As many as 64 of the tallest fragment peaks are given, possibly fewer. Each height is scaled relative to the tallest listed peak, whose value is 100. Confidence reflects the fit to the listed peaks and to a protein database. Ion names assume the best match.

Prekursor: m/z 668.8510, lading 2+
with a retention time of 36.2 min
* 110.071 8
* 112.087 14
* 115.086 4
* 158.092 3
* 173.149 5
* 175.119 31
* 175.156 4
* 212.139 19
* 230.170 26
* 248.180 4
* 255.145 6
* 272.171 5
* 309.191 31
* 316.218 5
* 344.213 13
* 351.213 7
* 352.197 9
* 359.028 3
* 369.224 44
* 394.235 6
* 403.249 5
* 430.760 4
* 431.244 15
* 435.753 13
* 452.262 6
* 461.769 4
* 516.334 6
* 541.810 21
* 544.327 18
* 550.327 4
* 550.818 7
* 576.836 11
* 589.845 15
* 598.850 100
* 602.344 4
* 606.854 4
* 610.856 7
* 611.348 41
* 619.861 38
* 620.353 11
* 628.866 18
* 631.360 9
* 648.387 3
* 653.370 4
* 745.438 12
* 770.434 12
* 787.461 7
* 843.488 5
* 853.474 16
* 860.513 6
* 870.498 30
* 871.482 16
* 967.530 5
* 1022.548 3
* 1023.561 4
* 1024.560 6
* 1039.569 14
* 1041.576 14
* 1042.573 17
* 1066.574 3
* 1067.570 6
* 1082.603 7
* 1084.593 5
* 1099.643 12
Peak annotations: y1 +R (175.119), y2 +P (272.171), y3 +P (369.224), b1 +(+229.16)-N (344.213), b2 +S (431.244), b3 +I (544.327), b4 +S (631.360), b5 +R (787.461), b5^2 (394.235), y1-NH3 (158.092), y2-NH3 (255.145), y3-H2O (351.213), y3-NH3 (352.197), y4-H3PO4 (452.262), b5-NH3 (770.434), b6-H3PO4 (870.498), b6-H3PO4^2 (435.753), a1 (316.218), a2 (403.249), a3 (516.334), prec-H3PO4^2 (619.861), imm R-NH3 (112.087), tag ion (230.170)
Peptide call: (+229.16)-NSISRT(+79.97)PPR
Confidence: confident, 99%
Modified residues: a TMT 6/10/11-plex tag on the N-terminus and phosphorylation on T6; Theoretical neutral mass: 1335.6863 Da; Matched intensity: 40%; Backbone bonds with an ion: 8 of 8; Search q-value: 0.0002; Taxon: Homo sapiens; Order not fixed by the main ion series: none

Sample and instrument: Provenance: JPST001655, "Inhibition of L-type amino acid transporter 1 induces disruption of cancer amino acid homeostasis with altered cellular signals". Species sampled: Homo sapiens. The sample: material: biliary tract cancer cells; strain: KKU-100; time: 15 min; extract: Fe(III)-IMAC phosphopeptide enrichment. For digestion, trypsin was used. Mass spectrometer: Q Exactive.